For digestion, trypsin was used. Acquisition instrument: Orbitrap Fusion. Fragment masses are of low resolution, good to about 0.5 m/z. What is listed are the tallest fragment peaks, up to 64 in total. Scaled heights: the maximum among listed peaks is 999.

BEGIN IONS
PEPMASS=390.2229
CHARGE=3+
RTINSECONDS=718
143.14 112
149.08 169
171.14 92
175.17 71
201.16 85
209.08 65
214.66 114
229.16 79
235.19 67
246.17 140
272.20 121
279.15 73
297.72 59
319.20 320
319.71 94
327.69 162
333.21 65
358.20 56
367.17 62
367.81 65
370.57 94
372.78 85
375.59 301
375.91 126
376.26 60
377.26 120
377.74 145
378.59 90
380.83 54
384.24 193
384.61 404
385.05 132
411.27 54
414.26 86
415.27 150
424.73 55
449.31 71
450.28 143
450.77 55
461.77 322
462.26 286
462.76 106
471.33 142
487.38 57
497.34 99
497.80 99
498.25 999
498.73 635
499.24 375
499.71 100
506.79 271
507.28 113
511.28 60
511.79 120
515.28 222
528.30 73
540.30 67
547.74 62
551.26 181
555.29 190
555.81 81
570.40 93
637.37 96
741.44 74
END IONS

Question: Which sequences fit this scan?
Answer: RISGTPERPR (prob. 99%)

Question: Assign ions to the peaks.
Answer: b9 2+ at 498.25 | parent-H2O 3+ at 384.61 | y9 2+ at 506.79 | b5 at 515.28 | y5 2+ at 327.69 | y8 2+ at 450.28 | y2 at 272.20 | y3 2+ at 214.66 | b4 at 414.26 | b7 at 741.44 | y4 2+ at 279.15 | y1 at 175.17 | b8 2+ at 449.31 | y4-NH3 at 540.30 | y3-NH3 at 411.27

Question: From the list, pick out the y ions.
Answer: y1, y2, y3, y4, y5, y8 and y9.

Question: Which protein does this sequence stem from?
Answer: Large ribosomal subunit protein uL18 (rplR, B7GNC4, Bifidobacterium longum), residues 24 to 33.

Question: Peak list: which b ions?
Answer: b4, b5, b7, b8 and b9.

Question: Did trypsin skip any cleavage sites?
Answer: Missed after R1; count 1.